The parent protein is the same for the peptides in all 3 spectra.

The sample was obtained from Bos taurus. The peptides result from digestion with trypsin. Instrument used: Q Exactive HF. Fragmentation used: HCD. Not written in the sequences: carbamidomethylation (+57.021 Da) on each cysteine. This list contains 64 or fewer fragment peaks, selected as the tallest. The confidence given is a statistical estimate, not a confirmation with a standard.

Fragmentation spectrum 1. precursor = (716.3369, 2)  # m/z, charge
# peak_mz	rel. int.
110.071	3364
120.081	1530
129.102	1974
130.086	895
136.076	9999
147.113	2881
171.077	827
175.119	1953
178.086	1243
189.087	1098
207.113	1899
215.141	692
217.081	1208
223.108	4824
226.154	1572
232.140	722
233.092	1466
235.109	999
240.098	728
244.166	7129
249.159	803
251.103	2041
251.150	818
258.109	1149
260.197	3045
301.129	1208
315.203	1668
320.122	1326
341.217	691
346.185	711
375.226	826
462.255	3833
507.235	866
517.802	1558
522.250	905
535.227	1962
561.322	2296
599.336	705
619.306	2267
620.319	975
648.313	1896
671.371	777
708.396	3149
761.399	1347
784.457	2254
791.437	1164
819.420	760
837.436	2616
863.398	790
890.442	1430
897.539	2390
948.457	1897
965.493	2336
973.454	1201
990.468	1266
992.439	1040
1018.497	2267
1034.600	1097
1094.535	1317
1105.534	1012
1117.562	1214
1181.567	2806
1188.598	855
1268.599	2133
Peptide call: YSSEQEFVSDLK (very strong)
What each peak is: 120.08 -> imm F, 129.10 -> y1-H2O, 130.09 -> y1-NH3, 136.08 -> imm Y, 147.11 -> y1, 189.09 -> internal-SE-CO, 217.08 -> internal-SE, 223.11 -> a2, 233.09 -> b2-H2O, 240.10 -> internal-EQ-H2O, 251.10 -> b2, 258.11 -> internal-EQ, 260.20 -> y2, 320.12 -> b3-H2O, 346.19 -> y6-NH3²⁺, 375.23 -> y3, 462.26 -> y4, 561.32 -> y5, 708.40 -> y6, 819.42 -> y7-H2O, 837.44 -> y7, 948.46 -> y8-NH3, 965.49 -> y8, 1094.54 -> y9, 1181.57 -> y10, 1268.60 -> y11
Another precursor seems to contribute: AYYHLLEQVAPK (2+), giving 235.11 -> b2, 244.17 -> y2, 315.20 -> y3, 535.23 -> b4, 648.31 -> b5, 671.37 -> y6, 761.40 -> b6, 784.46 -> y7, 890.44 -> b7, 897.54 -> y8, 1018.50 -> b8, 1034.60 -> y9, 1117.56 -> b9, 1188.60 -> b10

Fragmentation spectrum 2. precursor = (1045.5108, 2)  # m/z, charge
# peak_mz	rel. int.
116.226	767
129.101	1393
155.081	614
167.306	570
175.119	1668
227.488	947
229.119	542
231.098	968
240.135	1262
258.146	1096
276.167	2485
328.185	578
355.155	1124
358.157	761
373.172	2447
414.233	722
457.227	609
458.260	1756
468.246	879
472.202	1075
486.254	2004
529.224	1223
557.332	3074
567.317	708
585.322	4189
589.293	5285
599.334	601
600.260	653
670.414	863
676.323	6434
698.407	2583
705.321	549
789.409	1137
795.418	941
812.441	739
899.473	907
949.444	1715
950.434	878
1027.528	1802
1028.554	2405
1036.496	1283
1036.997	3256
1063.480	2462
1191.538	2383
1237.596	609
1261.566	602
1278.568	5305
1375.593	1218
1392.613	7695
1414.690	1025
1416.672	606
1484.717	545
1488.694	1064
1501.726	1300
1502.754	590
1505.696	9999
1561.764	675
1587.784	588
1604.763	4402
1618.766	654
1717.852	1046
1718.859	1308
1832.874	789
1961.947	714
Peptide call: KEDIVLNSQNCISPSETR (very strong)
What each peak is: 175.12 -> y1, 229.12 -> internal-DI, 231.10 -> internal-ET, 240.14 -> b2-H2O, 258.15 -> b2, 276.17 -> y2, 328.19 -> internal-DIV, 358.16 -> internal-EDI, 373.17 -> b3, 414.23 -> internal-VLNS, 457.23 -> internal-EDIV, 458.26 -> a4, 468.25 -> b4-H2O, 486.25 -> b4, 557.33 -> a5, 567.32 -> b5-H2O, 585.32 -> b5, 589.29 -> y5, 670.41 -> a6, 676.32 -> y6, 698.41 -> b6, 789.41 -> y7, 795.42 -> b7-NH3, 812.44 -> b7, 899.47 -> b8, 949.44 -> y8, 1036.50 -> prec-H2O²⁺, 1037.00 -> prec-NH3²⁺, 1063.48 -> y9, 1191.54 -> y10, 1278.57 -> y11, 1375.59 -> y12-NH3, 1392.61 -> y12, 1414.69 -> b12, 1501.73 -> b13, 1505.70 -> y13, 1604.76 -> y14, 1717.85 -> y15, 1718.86 -> y15+i, 1832.87 -> y16

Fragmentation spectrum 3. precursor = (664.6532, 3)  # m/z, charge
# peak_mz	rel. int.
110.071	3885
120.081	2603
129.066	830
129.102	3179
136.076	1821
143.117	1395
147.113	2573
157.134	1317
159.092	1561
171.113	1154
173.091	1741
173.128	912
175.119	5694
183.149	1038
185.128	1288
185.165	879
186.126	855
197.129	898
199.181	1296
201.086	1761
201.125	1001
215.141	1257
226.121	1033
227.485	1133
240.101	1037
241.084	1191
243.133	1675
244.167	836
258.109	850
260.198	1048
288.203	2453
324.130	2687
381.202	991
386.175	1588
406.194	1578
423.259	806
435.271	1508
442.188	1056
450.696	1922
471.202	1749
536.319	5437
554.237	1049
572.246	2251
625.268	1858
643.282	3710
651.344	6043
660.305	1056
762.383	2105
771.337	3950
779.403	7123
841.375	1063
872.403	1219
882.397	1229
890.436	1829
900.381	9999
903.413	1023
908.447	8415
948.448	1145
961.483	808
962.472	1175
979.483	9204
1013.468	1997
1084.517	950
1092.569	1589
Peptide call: GEHFTAQELAEQDTFLR (very strong)
What each peak is: 110.07 -> imm H, 120.08 -> imm F, 157.13 -> internal-LA-CO, 173.09 -> internal-TA, 175.12 -> y1, 185.13 -> internal-LA, 201.09 -> internal-AE, 215.14 -> internal-EL-CO, 243.13 -> internal-EL, 258.11 -> internal-QE, 288.20 -> y2, 324.13 -> b3, 381.20 -> y6-H2O²⁺, 386.18 -> b7²⁺, 435.27 -> y3, 450.70 -> b8²⁺, 471.20 -> b4, 536.32 -> y4, 554.24 -> b5-H2O, 572.25 -> b5, 625.27 -> b6-H2O, 643.28 -> b6, 651.34 -> y5, 762.38 -> y6-NH3, 771.34 -> b7, 779.40 -> y6, 890.44 -> y7-H2O, 900.38 -> b8, 908.45 -> y7, 979.48 -> y8, 1013.47 -> b9, 1092.57 -> y9

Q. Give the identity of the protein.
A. Uridylate-specific endoribonuclease (ENDOU, A6QLQ8).

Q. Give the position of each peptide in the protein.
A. KEDIVLNSQNCISPSETR (160-177), GEHFTAQELAEQDTFLR (218-234), YSSEQEFVSDLK (255-266).

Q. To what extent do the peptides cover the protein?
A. 47 of 413 residues; coverage 11%.